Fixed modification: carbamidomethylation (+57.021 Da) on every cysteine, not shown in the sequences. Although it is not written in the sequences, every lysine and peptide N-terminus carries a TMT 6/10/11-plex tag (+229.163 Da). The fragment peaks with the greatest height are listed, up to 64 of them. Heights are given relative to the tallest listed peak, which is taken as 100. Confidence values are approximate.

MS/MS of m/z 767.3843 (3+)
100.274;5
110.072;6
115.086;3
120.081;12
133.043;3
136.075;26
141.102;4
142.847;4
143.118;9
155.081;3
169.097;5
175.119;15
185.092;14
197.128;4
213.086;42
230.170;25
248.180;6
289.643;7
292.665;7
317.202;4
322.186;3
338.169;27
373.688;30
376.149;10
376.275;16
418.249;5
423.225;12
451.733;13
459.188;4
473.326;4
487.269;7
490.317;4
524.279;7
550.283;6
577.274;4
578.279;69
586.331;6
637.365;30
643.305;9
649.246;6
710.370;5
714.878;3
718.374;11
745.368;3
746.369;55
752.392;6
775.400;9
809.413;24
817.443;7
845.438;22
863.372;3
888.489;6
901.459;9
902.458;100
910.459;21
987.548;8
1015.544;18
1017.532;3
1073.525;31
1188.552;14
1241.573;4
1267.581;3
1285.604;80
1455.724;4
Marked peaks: {"y1": 175.119, "y2": 322.186, "y4": 524.279, "y5": 637.365, "y6": 752.392, "y7": 809.413, "y8": 910.459, "y9": 1073.525, "y10": 1188.552, "y11": 1285.604, "y11 2+": 643.305, "b1": 317.202, "b2": 418.249, "b3": 578.279, "b5": 746.369, "b6": 845.438, "b7": 902.458, "b8": 1015.544, "y11-H2O": 1267.581, "a3": 550.283, "a5": 718.374, "a6": 817.443, "a8": 987.548, "internal PA-CO": 141.102, "internal PA": 169.097, "internal PD-CO": 185.092, "internal PD": 213.086, "internal PDY": 376.149, "internal PDYTGD": 649.246, "immonium F": 120.081, "immonium C(cam)": 133.043, "immonium Y": 136.075, "tag ion": 230.170}
Putative peptide: STCPAVGIPDYTGDITTFR, 99%
Mods: only the fixed ones
Molecular formula: C98[13C]4H159N24[15N]O33S
Monoisotopic mass: 2299.1357 Da
Error: -2.0 ppm
Share of listed intensity explained: 75%
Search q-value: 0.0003
Precursor neutral mass: 2299.131 Da
Stretches of unproven order: P4-A5

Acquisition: The sample was prepared from Qipengyuania flava. Conditions of this sample: strain: 21-3; genome: CP032228; material: cells; genotype: wild type; medium: 2216E marine broth in artificial seawater. Proteins were proteolysed with trypsin. For these measurements the instrument was Q Exactive Plus and fragmentation was done by HCD.